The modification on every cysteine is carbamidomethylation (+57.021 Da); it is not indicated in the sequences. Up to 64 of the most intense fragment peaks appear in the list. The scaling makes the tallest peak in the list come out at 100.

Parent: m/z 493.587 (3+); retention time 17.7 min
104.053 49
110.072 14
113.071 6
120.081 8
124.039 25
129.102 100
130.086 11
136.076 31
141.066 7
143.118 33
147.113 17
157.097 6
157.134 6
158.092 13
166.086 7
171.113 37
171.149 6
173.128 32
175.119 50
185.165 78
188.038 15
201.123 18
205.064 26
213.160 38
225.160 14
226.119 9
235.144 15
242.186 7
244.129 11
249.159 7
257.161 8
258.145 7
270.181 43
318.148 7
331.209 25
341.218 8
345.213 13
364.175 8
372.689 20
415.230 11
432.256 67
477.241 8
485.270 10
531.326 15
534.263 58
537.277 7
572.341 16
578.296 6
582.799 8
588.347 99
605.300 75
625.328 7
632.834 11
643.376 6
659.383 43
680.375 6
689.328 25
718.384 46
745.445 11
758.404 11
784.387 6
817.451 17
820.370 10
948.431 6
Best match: GM(ox)IKDQMAGVTGVR 99%
PTMs: oxidation on M2 | Intensity explained: 34% | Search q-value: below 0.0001 | Taxon: Aliivibrio salmonicida | Observed mass: 1477.739 Da
Fragment annotation: 175.12: y1 | 331.21: y3 | 432.26: y4 | 531.33: y5 | 588.35: y6 | 659.38: y7 | 205.06: b2 | 318.15: b3 | 689.33: b6 | 820.37: b7 | 948.43: b9 | 158.09: y1-NH3 | 257.16: y2-NH3 | 415.23: y4-NH3 | 141.07: b2-CH4SO | 625.33: b6-CH4SO | 258.15: internal-GVT | 485.27: internal-IKDQ | 104.05: imm(M)

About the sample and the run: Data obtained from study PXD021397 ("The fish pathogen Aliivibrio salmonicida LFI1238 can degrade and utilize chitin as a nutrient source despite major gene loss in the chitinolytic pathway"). Sample: Aliivibrio salmonicida LFI1238. The sample: strain: LFI1238; medium: minimal medium with 1% beta-chitin as sole carbon source; time: mid-exponential phase. For digestion, trypsin was used. The measurements used Q Exactive as the mass spectrometer and HCD for fragmentation.